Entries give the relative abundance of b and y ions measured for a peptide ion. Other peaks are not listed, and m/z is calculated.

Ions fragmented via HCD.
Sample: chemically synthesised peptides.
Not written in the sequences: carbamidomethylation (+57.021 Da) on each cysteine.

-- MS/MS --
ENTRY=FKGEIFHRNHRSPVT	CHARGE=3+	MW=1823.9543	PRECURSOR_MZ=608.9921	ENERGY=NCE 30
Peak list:
110.071 <6> (immonium H)
120.066 <18> (y1)
276.171 <89> (b2)
333.192 <7> (b3)
430.227 <12> (b7++)
462.235 <7> (b4)
483.765 <5> (y8++)
552.294 <16> (y9++)
575.319 <12> (b5)
625.829 <32> (y10++)
682.371 <74> (y11++)
746.892 <40> (y12++)
775.403 <1000> (y13++)
810.422 <9> (y7)
839.450 <74> (y14++)
853.455 <17> (b14++)
859.446 <12> (b7)

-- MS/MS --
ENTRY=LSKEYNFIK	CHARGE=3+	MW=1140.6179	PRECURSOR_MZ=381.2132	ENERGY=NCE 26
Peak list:
147.113 <323> (y1)
201.123 <41> (b2)
204.136 <11> (y3++)
260.197 <158> (y2)
261.158 <14> (y4++)
407.265 <181> (y3)
458.261 <31> (b4)
471.258 <242> (y7++)
514.774 <1000> (y8++)
521.308 <122> (y4)
621.324 <41> (b5)
684.372 <291> (y5)
735.367 <34> (b6)
813.414 <940> (y6)
882.436 <89> (b7)

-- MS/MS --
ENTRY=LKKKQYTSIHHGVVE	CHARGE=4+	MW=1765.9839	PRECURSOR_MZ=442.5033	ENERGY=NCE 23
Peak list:
148.060 <310> (y1)
242.186 <7> (b2)
247.129 <62> (y2)
249.692 <1> (b4++)
313.721 <3> (b5++)
326.531 <1> (b8+++)
370.281 <1> (b3)
395.253 <6> (b6++)
409.912 <1> (b10+++)
445.777 <13> (b7++)
455.598 <20> (b11+++)
474.605 <248> (b12+++)
489.293 <6> (b8++)
489.754 <4> (y9++)
507.628 <1000> (b13+++)
509.276 <2> (y13+++)
540.651 <565> (b14+++)
545.835 <5> (b9++)
551.974 <5> (y14+++)
571.285 <2> (y10++)
614.364 <23> (b10++)
682.893 <8> (b11++)
711.404 <28> (b12++)
760.938 <150> (b13++)
789.498 <1> (b6)

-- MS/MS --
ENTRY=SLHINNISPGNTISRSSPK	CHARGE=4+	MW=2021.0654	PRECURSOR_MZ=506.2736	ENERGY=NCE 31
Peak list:
147.113 <26> (y1)
201.123 <22> (b2)
244.166 <112> (y2)
331.198 <13> (y3)
338.182 <98> (b3)
340.180 <85> (b6++)
381.875 <164> (y11+++)
387.727 <5> (y7++)
396.722 <25> (b7++)
410.886 <19> (y12+++)
418.230 <14> (y4)
438.251 <19> (y8++)
440.238 <62> (b8++)
451.266 <51> (b4)
495.272 <49> (y9++)
523.783 <117> (y10++)
565.309 <78> (b5)
572.309 <1000> (y11++)
574.331 <12> (y5)
615.826 <556> (y12++)
661.363 <98> (y6)
672.367 <11> (y13++)
679.352 <502> (b6)
681.362 <28> (b13++)
774.447 <60> (y7)
792.436 <59> (b7)
875.495 <44> (y8)
879.468 <5> (b8)
989.537 <31> (y9)
1046.559 <68> (y10)

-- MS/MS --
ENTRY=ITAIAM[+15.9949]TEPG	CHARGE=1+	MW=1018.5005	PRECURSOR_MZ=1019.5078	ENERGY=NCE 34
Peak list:
173.092 <512> (y2)
215.139 <233> (b2)
286.176 <1000> (b3)
399.260 <302> (b4)
470.297 <250> (b5)
550.218 <24> (y5)
617.333 <117> (b6)
621.255 <41> (y6)
718.380 <34> (b7)
734.339 <74> (y7)
847.423 <19> (b8)

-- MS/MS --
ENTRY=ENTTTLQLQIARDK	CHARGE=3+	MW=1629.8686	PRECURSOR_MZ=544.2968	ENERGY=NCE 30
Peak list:
147.113 <271> (y1)
244.093 <132> (b2)
262.140 <32> (y2)
301.685 <33> (y5++)
418.241 <29> (y3)
422.256 <119> (y7++)
486.285 <156> (y8++)
489.278 <366> (y4)
542.827 <531> (y9++)
593.351 <1000> (y10++)
602.362 <424> (y5)
643.875 <616> (y11++)
694.399 <720> (y12++)
730.421 <414> (y6)
751.420 <105> (y13++)
843.505 <407> (y7)
971.563 <238> (y8)
1084.647 <26> (y9)

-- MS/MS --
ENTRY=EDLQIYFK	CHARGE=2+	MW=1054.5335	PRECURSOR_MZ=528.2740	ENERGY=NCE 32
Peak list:
147.113 <528> (y1)
245.077 <296> (b2)
294.181 <856> (y2)
358.161 <18> (b3)
457.245 <1000> (y3)
486.219 <39> (b4)
570.329 <871> (y4)
599.304 <14> (b5)
698.387 <411> (y5)
811.471 <299> (y6)
926.498 <113> (y7)

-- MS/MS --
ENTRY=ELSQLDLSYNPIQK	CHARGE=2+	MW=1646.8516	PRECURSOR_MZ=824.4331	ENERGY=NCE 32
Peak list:
147.113 <176> (y1)
243.134 <306> (b2)
275.171 <212> (y2)
330.166 <105> (b3)
388.255 <50> (y3)
458.225 <91> (b4)
485.308 <1000> (y4)
571.309 <85> (b5)
599.351 <298> (y5)
686.336 <92> (b6)
762.414 <303> (y6)
849.446 <697> (y7)
962.531 <346> (y8)
1077.557 <797> (y9)
1190.642 <469> (y10)
1405.732 <125> (y12)

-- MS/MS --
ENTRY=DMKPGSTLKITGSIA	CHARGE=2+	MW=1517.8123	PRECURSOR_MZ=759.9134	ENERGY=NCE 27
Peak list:
203.139 <76> (y2)
247.075 <56> (b2)
375.170 <142> (b3)
472.222 <47> (b4)
572.832 <96> (y12++)
615.332 <41> (b12++)
636.880 <290> (y13++)
658.848 <139> (b13++)
689.419 <70> (y7)
702.400 <191> (y14++)
715.390 <245> (b14++)
830.408 <66> (b8)
958.503 <69> (b9)
1071.587 <81> (b10)
1144.657 <1000> (y12)

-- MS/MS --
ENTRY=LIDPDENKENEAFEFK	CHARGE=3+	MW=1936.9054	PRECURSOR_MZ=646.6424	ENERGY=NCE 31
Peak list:
147.113 <108> (y1)
227.175 <291> (b2)
294.181 <268> (y2)
342.202 <185> (b3)
423.224 <64> (y3)
554.282 <22> (b5)
570.292 <62> (y4)
628.301 <43> (y10++)
641.329 <89> (y5)
692.823 <75> (y11++)
750.336 <99> (y12++)
770.372 <38> (y6)
798.862 <1000> (y13++)
856.376 <463> (y14++)
884.415 <61> (y7)
912.918 <62> (y15++)
1013.457 <96> (y8)
1141.552 <38> (y9)
1255.595 <44> (y10)
1384.638 <14> (y11)
1499.665 <15> (y12)

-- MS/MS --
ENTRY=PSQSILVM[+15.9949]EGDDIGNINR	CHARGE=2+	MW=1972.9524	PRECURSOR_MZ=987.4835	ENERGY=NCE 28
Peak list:
175.119 <148> (y1)
185.092 <72> (b2)
289.162 <192> (y2)
313.151 <371> (b3)
400.183 <451> (b4)
402.246 <137> (y3)
513.267 <572> (b5)
516.289 <86> (y4)
573.310 <365> (y5)
626.351 <462> (b6)
686.394 <344> (y6)
725.419 <307> (b7)
801.421 <279> (y7)
872.455 <149> (b8)
895.441 <153> (y16++)
916.448 <94> (y8)
973.470 <404> (y9)
1001.497 <98> (b9)
1102.512 <386> (y10)
1249.548 <932> (y11)
1288.573 <133> (b12)
1348.616 <740> (y12)
1461.700 <1000> (y13)
1661.816 <204> (y15)

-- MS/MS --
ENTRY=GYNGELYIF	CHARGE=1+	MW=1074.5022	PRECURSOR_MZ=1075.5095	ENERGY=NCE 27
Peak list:
221.092 <130> (b2)
279.170 <237> (y2)
335.135 <172> (b3)
392.156 <140> (b4)
521.199 <443> (b5)
555.318 <103> (y4)
634.283 <795> (b6)
797.346 <1000> (b7)
910.430 <438> (b8)

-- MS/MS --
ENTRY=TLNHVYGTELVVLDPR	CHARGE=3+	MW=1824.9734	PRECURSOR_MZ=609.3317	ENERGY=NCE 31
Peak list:
175.119 <44> (y1)
215.139 <23> (b2)
272.172 <1000> (y2)
300.179 <12> (y5++)
329.182 <4> (b3)
349.713 <6> (y6++)
387.199 <28> (y3)
443.725 <11> (b8++)
466.241 <35> (b4)
500.283 <100> (y4)
508.246 <61> (b9++)
564.788 <42> (b10++)
565.309 <97> (b5)
599.351 <244> (y5)
614.322 <8> (b11++)
698.420 <141> (y6)
728.373 <45> (b6)
785.394 <23> (b7)
811.504 <30> (y7)
886.442 <41> (b8)
940.546 <5> (y8)
1015.484 <222> (b9)
1128.568 <135> (b10)
1227.637 <34> (b11)